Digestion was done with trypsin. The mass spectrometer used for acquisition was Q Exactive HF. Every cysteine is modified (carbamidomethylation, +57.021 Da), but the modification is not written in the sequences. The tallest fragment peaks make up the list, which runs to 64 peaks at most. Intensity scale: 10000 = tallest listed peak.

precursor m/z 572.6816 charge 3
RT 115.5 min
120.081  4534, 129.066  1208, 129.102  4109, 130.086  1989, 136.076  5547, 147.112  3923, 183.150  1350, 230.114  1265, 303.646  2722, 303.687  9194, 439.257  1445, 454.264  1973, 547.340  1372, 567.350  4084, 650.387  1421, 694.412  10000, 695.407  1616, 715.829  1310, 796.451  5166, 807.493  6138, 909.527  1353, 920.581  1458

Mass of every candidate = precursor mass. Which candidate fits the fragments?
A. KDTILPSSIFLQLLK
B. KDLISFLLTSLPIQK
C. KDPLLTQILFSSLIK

Best fit: C

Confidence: confident, 99%
Fragment assignments:
mz,ion
120.081,imm F
129.102,y1-H2O
130.086,y1-NH3
147.112,y1
230.114,int(TQ)
454.264,b4
547.340,y5
567.350,b5
650.387,b6-H2O
694.412,y6
796.451,b7
807.493,y7
909.527,b8
920.581,y8